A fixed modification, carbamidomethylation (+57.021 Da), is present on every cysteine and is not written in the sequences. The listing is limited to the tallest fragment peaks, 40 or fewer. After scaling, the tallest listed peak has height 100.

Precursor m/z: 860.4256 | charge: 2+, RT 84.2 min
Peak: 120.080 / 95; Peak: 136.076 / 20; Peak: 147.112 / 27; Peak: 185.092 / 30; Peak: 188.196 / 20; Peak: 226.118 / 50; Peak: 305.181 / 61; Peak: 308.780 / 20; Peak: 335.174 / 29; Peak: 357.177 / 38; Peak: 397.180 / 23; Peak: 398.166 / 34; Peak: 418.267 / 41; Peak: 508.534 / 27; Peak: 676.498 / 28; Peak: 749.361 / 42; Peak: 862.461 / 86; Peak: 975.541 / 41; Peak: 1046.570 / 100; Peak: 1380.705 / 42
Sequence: DPQGFEALIDSEIGTK
ID confidence: 0.99
Alternative assignments: none in contention
PTMs: none
Molecular formula: C75H118N18O28
Matched intensity: 71%
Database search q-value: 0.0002
Residues whose order the peaks leave open: D1-G4, F5-E6, D10-E12, G14-T15
Identified fragments:
147.11 → y1 +K
305.18 → y3 +GT
418.27 → y4 +I
749.36 → y7 +DSE
862.46 → y8 +I
975.54 → y9 +L
1046.57 → y10 +A
398.17 → b4
185.09 → a2
226.12 → int(PQ)
120.08 → imm(F)

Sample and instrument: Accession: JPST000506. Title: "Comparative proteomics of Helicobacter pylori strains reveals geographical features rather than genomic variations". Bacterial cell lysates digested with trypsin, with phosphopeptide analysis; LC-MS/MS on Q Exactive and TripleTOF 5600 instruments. The sample: organism: Helicobacter pylori. The proteins underwent trypsin digestion.